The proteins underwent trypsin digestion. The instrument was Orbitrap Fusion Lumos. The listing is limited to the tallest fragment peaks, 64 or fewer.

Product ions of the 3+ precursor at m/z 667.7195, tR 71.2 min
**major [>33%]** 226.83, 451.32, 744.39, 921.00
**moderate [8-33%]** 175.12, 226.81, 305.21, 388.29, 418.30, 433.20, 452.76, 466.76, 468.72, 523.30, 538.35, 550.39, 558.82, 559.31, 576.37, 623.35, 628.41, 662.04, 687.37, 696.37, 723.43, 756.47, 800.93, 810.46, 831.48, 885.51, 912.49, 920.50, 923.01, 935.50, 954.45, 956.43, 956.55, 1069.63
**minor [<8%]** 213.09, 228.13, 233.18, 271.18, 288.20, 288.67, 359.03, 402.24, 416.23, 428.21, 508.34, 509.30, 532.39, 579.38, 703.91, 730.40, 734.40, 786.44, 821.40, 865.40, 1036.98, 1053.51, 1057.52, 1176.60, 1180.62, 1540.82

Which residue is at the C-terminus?
Arginine (R)

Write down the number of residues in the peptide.
14 residues.

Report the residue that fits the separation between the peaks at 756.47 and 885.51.
Gap: 129.04 | Match: glutamate (E) | Residue mass: 129.04

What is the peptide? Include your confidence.
[+304.2071]-RDLNELAEQNLILR, probability 0.99

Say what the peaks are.
y(1)+ 175.12, y(2)-NH3+ 271.18, y(2)+ 288.20, b(2)++ 288.67, tag ion 305.21, b(4)++ 402.24, internal NELA 428.21, b(5)++ 466.76, b(6)++ 523.30, b(7)++ 558.82, b(2)-NH3+ 559.31, b(8)++ 623.35, y(5)+ 628.41, precursor-NH3+++ 662.04, b(9)++ 687.37, b(10)++ 744.39, y(6)+ 756.47, b(4)-NH3+ 786.44, b(11)++ 800.93, y(7)+ 885.51, y(8)+ 956.55, y(9)+ 1069.63, y(13)+ 1540.82

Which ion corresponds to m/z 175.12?
You are looking at y(1)+ at m/z 175.12, which corresponds to the last residue (R), charge 1+.

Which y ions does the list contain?
y1, y2, y5, y6, y7, y8, y9 and y13.